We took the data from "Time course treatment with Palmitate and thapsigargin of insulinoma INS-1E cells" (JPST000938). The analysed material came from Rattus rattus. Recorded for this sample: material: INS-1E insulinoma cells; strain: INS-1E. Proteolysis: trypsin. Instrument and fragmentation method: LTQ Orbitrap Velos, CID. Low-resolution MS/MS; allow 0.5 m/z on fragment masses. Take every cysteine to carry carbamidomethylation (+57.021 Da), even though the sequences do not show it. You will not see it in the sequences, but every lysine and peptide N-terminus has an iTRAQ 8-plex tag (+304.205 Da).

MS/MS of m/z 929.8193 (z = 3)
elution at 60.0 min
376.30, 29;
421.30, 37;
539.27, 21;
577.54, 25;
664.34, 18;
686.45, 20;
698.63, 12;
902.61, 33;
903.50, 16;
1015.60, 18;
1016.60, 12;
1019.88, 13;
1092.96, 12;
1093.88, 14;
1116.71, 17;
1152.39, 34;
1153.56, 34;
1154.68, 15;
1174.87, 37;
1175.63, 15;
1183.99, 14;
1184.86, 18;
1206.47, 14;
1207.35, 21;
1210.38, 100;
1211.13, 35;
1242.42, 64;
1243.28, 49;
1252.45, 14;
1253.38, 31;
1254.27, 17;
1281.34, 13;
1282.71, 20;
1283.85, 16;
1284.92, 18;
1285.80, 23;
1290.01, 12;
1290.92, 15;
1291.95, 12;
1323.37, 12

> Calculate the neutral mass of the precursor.
Result 2786.436 Da; calc: (m/z − 1.00728) × 3.

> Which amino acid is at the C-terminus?
R, that is, arginine.

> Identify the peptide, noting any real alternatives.
AYFSELTM[+15.9949]ELEGKQDVFR
Conf.: 99%
Next best: none found

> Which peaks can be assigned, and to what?
b1 at 376.30 | y3 at 421.30 | b2 at 539.27 | y7(2+) at 577.54 | y5 at 664.34 | b3 at 686.45 | y9(2+) at 698.63 | b5 at 902.61 | b5+i at 903.50 | b6 at 1015.60 | b6+i at 1016.60 | b7 at 1116.71 | b15(2+) at 1183.99 | y17(2+) at 1206.47 | y8 at 1282.71 | y8+i at 1283.85

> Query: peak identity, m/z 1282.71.
The ion y8 gives the peak at m/z 1282.71; it corresponds to the last 8 residues (EGKQDVFR), charge 1+.

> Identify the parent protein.
Microtubule-actin cross-linking factor 1 (Macf1, D3ZHV2, Rattus norvegicus), residues 720 to 737.

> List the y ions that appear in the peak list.
y3, y5, y7, y8, y9 and y17.

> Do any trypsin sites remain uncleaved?
n = 1; after K13.